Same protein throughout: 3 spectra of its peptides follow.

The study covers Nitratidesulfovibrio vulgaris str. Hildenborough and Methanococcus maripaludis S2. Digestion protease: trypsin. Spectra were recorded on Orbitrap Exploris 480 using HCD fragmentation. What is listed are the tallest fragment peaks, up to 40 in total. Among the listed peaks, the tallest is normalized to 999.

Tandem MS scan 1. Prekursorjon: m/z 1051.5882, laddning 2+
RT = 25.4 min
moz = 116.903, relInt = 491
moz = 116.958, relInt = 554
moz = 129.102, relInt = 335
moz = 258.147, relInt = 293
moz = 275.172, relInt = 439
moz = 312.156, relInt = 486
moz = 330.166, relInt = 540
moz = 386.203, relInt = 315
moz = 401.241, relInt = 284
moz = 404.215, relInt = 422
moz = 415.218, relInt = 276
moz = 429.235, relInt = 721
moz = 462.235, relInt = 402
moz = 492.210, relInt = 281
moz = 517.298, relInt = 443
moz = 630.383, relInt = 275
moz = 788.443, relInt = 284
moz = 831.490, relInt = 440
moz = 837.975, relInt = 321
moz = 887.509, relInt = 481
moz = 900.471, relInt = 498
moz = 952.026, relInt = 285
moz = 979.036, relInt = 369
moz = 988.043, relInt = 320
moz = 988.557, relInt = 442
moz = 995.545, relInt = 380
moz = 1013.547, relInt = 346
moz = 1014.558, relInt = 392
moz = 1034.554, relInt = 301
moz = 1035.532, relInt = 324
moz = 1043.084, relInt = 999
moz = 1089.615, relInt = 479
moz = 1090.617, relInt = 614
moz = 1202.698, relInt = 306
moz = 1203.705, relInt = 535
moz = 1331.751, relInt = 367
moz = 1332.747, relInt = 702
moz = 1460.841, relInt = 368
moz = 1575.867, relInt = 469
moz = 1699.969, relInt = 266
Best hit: ISEVVDKEITTEKLLEQK
ID confidence: confident
Lower-ranked matches: none
Matched peaks:
| m/z | ion |
|---|---|
| 129.102 | y1-18 |
| 258.147 | y2-17 |
| 275.172 | y2 |
| 312.156 | b3-18 |
| 330.166 | b3 |
| 386.203 | y3-18 |
| 401.241 | a4 |
| 404.215 | y3 |
| 415.218 | SEVV internal |
| 429.235 | b4 |
| 517.298 | y4 |
| 630.383 | y5 |
| 900.471 | b8 |
| 988.557 | y8 |
| 995.545 | b9-18 |
| 1013.547 | b9 |
| 1014.558 | b9 iso1 |
| 1089.615 | y9 |
| 1090.617 | y9 iso1 |
| 1202.698 | y10 |
| 1331.751 | y11 |

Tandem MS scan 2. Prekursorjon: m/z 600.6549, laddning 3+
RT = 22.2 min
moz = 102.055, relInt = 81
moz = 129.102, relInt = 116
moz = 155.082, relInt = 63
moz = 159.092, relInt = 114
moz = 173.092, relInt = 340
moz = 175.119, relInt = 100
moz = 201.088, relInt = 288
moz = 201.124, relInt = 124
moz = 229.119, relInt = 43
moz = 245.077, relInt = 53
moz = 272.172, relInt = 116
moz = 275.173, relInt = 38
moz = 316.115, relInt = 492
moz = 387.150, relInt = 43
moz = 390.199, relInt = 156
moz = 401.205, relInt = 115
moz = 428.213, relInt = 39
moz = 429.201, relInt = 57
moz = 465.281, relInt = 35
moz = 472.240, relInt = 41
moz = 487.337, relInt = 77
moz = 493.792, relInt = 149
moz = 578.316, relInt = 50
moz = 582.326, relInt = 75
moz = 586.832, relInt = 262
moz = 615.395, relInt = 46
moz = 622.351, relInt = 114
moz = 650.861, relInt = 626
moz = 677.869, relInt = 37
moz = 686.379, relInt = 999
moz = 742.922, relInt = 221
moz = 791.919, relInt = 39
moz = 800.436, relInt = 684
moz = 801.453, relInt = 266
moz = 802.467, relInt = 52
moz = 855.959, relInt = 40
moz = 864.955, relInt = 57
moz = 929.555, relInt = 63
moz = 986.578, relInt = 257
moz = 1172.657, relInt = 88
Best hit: AEDIAGAWGKDAQAIKR
ID confidence: confident
Lower-ranked matches: none
Matched peaks:
| m/z | ion |
|---|---|
| 102.055 | immonium E |
| 159.092 | immonium W |
| 173.092 | a2 |
| 175.119 | y1 |
| 201.088 | b2 |
| 201.124 | DI-28 internal |
| 229.119 | DI internal |
| 245.077 | ED internal |
| 316.115 | b3 |
| 401.205 | a4 |
| 429.201 | b4 |
| 465.281 | y8^2+ |
| 487.337 | y4 |
| 493.792 | y9^2+ |
| 578.316 | y10-17^2+ |
| 586.832 | y10^2+ |
| 615.395 | y5 |
| 622.351 | y11^2+ |
| 650.861 | y12^2+ |
| 677.869 | y13-17^2+ |
| 686.379 | y13^2+ |
| 742.922 | y14^2+ |
| 791.919 | y15-17^2+ |
| 800.436 | y15^2+ |
| 801.453 | y7 |
| 855.959 | y16-18^2+ |
| 864.955 | y16^2+ |
| 929.555 | y8 |
| 986.578 | y9 |
| 1172.657 | y10 |

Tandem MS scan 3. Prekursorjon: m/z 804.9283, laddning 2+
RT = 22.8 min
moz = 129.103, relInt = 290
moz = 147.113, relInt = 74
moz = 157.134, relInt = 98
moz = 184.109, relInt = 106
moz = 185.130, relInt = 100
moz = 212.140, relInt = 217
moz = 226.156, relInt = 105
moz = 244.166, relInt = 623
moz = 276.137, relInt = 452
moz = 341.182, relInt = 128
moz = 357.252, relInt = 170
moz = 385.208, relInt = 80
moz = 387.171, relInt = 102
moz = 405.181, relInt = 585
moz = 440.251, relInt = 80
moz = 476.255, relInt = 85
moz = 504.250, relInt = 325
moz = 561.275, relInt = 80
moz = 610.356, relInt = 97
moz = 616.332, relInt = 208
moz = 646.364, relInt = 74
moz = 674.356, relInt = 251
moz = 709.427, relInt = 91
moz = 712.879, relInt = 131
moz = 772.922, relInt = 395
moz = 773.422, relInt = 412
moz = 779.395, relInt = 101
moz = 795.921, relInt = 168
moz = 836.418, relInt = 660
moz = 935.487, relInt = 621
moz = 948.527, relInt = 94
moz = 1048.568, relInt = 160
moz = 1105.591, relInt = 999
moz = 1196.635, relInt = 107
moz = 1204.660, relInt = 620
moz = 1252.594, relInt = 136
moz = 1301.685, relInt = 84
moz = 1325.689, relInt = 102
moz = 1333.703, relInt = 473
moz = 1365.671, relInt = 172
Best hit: M(ox)KEVGIVGYGSDLPK
ID confidence: probable
Lower-ranked matches: none
Matched peaks:
| m/z | ion |
|---|---|
| 129.103 | y1-18 |
| 147.113 | y1 |
| 212.140 | b2-64 |
| 226.156 | y2-18 |
| 244.166 | y2 |
| 276.137 | b2 |
| 341.182 | b3-64 |
| 357.252 | y3 |
| 387.171 | b3-18 |
| 405.181 | b3 |
| 440.251 | b4-64 |
| 476.255 | a4 |
| 504.250 | b4 |
| 561.275 | b5 |
| 610.356 | b6-64 |
| 616.332 | y6 |
| 646.364 | a6 |
| 674.356 | b6 |
| 709.427 | b7-64 |
| 772.922 | precursor-64^2+ |
| 773.422 | b7 |
| 779.395 | y7 |
| 795.921 | precursor-18^2+ |
| 836.418 | y8 |
| 935.487 | y9 |
| 1048.568 | y10 |
| 1105.591 | y11 |
| 1204.660 | y12 |
| 1252.594 | b12 |
| 1301.685 | b13-64 |
| 1333.703 | y13 |
| 1365.671 | b13 |

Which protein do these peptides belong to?
Hydroxymethylglutaryl-CoA synthase (MMP1211, Q6LXY3, Methanococcus maripaludis).

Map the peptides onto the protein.
MKEVGIVGYGSDLPK (1-15), AEDIAGAWGKDAQAIKR (20-36), ISEVVDKEITTEKLLEQK (315-332).

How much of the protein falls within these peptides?
Out of 349 residues, 50; that is 14%.